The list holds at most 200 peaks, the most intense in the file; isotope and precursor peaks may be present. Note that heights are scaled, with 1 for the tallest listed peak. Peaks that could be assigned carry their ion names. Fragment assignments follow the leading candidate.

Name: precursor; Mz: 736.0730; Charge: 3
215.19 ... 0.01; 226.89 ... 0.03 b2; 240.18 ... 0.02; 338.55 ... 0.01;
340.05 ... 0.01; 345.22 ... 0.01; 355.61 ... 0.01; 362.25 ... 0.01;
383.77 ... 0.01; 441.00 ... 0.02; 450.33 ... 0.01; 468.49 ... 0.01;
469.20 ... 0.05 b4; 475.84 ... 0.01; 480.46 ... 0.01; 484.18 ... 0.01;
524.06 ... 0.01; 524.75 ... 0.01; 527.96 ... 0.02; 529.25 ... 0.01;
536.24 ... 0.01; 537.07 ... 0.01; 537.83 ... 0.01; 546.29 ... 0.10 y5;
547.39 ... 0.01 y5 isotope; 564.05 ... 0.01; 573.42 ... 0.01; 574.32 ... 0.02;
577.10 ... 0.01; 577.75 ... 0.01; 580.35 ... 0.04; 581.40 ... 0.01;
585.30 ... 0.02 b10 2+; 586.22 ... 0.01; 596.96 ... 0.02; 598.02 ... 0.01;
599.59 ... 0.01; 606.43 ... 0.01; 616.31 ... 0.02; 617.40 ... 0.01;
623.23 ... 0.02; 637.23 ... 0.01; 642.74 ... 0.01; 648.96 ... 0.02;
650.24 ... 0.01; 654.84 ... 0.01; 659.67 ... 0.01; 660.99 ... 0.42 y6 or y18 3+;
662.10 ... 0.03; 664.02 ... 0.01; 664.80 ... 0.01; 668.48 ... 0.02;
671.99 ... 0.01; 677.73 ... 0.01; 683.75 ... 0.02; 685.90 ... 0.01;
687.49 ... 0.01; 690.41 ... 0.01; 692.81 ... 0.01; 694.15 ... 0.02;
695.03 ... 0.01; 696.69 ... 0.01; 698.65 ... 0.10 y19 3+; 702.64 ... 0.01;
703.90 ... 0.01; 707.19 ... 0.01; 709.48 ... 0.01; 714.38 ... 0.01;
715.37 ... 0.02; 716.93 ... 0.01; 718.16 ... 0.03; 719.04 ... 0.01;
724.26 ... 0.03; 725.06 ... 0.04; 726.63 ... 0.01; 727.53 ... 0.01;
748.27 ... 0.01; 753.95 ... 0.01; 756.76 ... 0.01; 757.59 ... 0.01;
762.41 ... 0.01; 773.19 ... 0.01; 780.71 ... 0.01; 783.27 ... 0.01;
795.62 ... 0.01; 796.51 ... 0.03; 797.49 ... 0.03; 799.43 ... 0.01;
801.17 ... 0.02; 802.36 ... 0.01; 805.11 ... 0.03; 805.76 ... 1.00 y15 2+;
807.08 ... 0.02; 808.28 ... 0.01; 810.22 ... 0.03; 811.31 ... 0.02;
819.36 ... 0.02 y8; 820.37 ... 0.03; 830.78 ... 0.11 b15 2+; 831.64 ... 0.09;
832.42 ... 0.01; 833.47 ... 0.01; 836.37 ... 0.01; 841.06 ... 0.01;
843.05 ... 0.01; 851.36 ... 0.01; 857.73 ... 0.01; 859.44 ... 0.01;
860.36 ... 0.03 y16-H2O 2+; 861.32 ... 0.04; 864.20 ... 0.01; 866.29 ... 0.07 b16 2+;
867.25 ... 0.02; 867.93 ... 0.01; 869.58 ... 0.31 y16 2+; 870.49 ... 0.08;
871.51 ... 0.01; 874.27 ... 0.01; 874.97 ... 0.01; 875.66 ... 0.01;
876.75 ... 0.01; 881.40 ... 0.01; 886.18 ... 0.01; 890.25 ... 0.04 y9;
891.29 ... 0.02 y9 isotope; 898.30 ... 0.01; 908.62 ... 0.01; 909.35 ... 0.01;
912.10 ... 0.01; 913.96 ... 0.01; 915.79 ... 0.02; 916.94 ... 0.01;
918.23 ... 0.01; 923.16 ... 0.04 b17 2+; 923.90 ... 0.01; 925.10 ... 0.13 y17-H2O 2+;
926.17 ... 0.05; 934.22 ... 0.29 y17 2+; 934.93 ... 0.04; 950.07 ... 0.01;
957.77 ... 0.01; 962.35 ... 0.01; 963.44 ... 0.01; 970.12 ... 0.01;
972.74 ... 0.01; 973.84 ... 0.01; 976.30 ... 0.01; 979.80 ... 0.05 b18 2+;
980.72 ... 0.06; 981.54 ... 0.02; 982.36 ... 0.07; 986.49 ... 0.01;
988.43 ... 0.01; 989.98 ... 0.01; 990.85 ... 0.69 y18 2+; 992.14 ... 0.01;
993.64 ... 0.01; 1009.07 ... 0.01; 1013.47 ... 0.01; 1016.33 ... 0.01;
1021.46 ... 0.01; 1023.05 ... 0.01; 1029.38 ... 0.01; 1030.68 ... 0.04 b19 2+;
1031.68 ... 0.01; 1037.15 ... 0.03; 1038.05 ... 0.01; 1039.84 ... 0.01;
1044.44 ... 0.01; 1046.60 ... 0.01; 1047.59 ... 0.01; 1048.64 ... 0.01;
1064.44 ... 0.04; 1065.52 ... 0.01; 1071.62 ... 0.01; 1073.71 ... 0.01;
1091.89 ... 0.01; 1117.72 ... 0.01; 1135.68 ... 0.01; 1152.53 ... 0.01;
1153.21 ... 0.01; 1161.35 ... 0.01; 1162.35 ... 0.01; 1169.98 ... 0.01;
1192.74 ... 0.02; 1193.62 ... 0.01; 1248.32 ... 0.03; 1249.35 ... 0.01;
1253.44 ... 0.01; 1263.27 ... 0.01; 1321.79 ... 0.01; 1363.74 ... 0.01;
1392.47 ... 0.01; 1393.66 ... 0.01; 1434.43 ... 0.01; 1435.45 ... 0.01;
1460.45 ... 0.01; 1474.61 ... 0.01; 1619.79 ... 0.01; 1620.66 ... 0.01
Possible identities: {"LIIEKPFGRDFASADALNTK": "99%"}
Mods: none
Precursor mass error: +8.1 ppm
Intensity explained: 59%
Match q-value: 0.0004
Measured neutral mass: 2205.197 Da

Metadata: Organism(s): Trichococcus patagoniensis. Recorded for this sample: strain: DSM 18806T; material: cells; treatment: growth at 30 °C; extract: French press lysate, in-gel tryptic digest; fraction: gel slice b. Proteins were proteolysed with trypsin. Recorded with CID fragmentation (instrument: LTQ Orbitrap). Low-resolution MS/MS; allow 0.5 m/z on fragment masses.